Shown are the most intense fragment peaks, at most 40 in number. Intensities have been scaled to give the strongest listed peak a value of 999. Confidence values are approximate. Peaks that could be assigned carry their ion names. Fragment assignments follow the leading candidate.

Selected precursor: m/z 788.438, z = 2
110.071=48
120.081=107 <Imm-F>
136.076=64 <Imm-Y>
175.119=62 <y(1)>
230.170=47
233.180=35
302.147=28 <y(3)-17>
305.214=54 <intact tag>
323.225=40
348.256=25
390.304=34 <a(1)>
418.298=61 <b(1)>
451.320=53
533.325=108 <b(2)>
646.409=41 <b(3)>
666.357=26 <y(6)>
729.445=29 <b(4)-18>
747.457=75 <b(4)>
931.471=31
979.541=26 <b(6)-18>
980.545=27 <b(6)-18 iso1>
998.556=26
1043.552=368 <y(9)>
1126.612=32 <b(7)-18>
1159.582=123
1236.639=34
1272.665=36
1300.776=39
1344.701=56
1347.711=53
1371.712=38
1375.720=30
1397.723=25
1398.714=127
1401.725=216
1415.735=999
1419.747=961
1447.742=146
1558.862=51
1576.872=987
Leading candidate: [TMTpro]-LDLTYSFLGSR
Match probability: 0.99
Chemical formula: C66[13C]7H115N15[15N]2O21 | Calculated mass: 1574.8629 Da | Share of listed intensity explained: 21% | Backbone bonds with an ion: 6 of 10 | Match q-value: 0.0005 | Measured neutral mass: 1574.861 Da

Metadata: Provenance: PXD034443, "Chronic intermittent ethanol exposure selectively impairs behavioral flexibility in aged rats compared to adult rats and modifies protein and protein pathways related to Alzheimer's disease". The biological material was derived from Rattus norvegicus. Sample conditions: material: hippocampus; time: aged (70 weeks old at start); tmt mix: ethanol gavage and water gavage rats; fraction: 5. Proteins were subjected to digestion with trypsin. Instrument | Q Exactive HF.